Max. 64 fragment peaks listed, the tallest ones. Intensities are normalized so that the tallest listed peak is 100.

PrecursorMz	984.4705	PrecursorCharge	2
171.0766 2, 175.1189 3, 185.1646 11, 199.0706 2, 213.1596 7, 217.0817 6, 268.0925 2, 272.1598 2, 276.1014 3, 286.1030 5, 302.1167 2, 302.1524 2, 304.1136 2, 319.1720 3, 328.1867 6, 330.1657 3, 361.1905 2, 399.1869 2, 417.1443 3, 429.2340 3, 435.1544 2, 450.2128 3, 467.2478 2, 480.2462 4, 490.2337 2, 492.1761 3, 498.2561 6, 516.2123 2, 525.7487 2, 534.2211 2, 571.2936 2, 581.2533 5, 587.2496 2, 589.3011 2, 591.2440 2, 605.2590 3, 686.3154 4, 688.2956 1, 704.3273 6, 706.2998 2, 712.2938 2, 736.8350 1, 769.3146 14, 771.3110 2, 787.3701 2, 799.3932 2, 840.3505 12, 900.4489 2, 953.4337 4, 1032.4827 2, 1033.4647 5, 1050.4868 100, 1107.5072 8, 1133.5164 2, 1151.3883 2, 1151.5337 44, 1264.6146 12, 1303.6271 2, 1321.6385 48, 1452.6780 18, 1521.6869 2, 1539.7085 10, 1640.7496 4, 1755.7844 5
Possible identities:
1) VIDTSMGLTPLAGMMMGSR: 99%
Calculated mass: 1966.9348 Da
Matched intensity: 86%
Backbone bonds with an ion: 16 of 18
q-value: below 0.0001
Taxon: Prevotella intermedia
Observed mass: 1966.926 Da
Order not shown by the fragments: V1-I2, G17-S18
Ion assignments: 1050.4868 is y_10; 1321.6385 is y_13; 1151.5337 is y_11; 1452.6780 is y_14; 769.3146 is y_7; 840.3505 is y_8; 1264.6146 is y_12; 185.1646 is a_2; 1539.7085 is y_15; 213.1596 is b_2; 498.2561 is b_5-H2O; 704.3273 is b_7; 328.1867 is b_3; 217.0817 is internal DT; 1755.7844 is y_17; 581.2533 is y_5; 286.1030 is internal DTS-H2O; 1033.4647 is y_10-NH3; 1640.7496 is y_16; 953.4337 is y_9; 686.3154 is b_7-H2O; 429.2340 is b_4; 450.2128 is y_4; 330.1657 is internal IDT; 276.1014 is internal SMG; 175.1189 is y_1; 319.1720 is y_3; 302.1524 is internal MGL; 1303.6271 is y_13-H2O; 525.7487 is y_10++; 272.1598 is internal GLT; 712.2938 is y_6; 1032.4827 is y_10-H2O; 1133.5164 is y_11-H2O; 900.4489 is b_9-H2O; 304.1136 is internal DTS; 799.3932 is b_8-H2O; 199.0706 is internal DT-H2O; 435.1544 is internal DTSM

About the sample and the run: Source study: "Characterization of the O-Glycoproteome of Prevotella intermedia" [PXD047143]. This one is from Prevotella intermedia ATCC 25611 = DSM 20706. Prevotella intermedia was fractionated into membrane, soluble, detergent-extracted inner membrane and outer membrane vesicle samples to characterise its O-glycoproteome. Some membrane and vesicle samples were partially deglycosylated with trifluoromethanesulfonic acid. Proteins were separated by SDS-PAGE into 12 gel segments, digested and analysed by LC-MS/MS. Recorded for this sample: strain: ATCC 25611. The protein sample was treated with trypsin for digestion. Acquisition was done on Orbitrap Fusion Lumos.